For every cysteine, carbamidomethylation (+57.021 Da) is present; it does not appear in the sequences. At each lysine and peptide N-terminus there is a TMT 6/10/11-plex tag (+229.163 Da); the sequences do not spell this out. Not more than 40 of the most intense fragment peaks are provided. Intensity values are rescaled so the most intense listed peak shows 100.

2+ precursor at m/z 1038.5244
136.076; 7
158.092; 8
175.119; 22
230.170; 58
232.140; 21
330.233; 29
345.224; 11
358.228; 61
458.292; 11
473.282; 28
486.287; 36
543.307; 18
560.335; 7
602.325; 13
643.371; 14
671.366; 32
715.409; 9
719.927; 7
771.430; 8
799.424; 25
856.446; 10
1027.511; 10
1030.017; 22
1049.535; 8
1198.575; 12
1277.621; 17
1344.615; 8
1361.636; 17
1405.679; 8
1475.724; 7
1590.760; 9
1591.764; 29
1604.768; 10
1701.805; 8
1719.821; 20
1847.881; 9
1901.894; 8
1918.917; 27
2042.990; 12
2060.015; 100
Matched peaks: y1+ +R = 175.119; y2+ +G = 232.140; y3+ +I = 345.224; y4+ +Q = 473.282; y5+ +E = 602.325; y6+ +L = 715.409; y9+ +GNY = 1049.535; y12+ +GGN = 1277.621; y13+ +Q = 1405.679; y15+ +GQ = 1590.760; b1+ +Q = 358.228; b2+ +Q = 486.287; b3+ +G = 543.307; b4+ +Q = 671.366; b5+ +Q = 799.424; b6+ +G = 856.446; b8+ +GN = 1027.511; b10+ +GN = 1198.575; b11+ +Y = 1361.636; y1-NH3+ = 158.092; y16-NH3+ = 1701.805; b11-NH3+ = 1344.615; a1+ = 330.233; a2+ = 458.292; a4+ = 643.371; a5+ = 771.430; precursor-NH3++ = 1030.017; imm Y = 136.076; whole tag = 230.170
Peptide call: QQGQQGGNGNYLEQIGR (very high)
Modifications: only the fixed ones
Chemical formula: C83[13C]4H139N28[15N]O30
Theoretical neutral mass: 2075.0347 Da
Precursor mass error: -0.2 ppm
Source protein: ATP-dependent Clp protease ATP-binding subunit ClpL (clpL, Q99R88)
Protein positions: 70-86
Organism: Staphylococcus aureus

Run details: The specimen is from Staphylococcus aureus. Experimental condition: tmt mix: ticagrelor doses and temperatures (2D thermal proteome profiling). The protease used was trypsin. Spectra were acquired on Q Exactive.